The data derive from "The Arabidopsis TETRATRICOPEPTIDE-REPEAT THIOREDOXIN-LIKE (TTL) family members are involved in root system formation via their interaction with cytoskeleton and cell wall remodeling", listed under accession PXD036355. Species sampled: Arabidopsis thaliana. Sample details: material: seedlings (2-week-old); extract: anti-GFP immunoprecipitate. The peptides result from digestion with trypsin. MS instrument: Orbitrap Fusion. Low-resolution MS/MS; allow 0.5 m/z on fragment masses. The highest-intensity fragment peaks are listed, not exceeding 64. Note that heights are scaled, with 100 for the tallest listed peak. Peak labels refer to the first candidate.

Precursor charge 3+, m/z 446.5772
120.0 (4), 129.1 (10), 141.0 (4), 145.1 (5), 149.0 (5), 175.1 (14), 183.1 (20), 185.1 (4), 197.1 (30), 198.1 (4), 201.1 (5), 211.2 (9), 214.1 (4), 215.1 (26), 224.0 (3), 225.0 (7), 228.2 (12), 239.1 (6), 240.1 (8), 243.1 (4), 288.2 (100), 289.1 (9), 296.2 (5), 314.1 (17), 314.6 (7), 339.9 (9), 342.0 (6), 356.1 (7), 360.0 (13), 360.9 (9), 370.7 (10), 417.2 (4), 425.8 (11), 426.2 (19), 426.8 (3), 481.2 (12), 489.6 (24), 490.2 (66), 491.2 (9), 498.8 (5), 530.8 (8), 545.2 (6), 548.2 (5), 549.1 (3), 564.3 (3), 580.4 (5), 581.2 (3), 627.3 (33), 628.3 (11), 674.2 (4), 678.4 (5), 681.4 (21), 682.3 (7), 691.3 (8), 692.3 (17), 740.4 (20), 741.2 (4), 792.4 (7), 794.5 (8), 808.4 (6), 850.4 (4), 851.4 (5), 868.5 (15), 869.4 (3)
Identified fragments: 175.1 -> y1+ | 288.2 -> y2+ | 490.2 -> y4+ | 627.3 -> y5+ | 740.4 -> y6+ | 370.7 -> y6++ | 868.5 -> y7+ | 498.8 -> y8++ | 548.2 -> y9++ | 243.1 -> b2+ | 850.4 -> y7-H2O+ | 851.4 -> y7-NH3+ | 425.8 -> y7-H2O++ | 215.1 -> a2+ | 314.1 -> y5++ or a3+ | 491.2 -> y4+ iso1 | 628.3 -> y5+ iso1 | 741.2 -> y6+ iso1 | 869.4 -> y7+ iso1
Likeliest peptide: ELVQQIHSDIR (very high, 99%)
Molecular formula: C57H96N18O19 | Bonds covered: 8 of 10 | Neutral mass: 1336.710 Da | Stretches of unproven order: E1-L2, S8-D9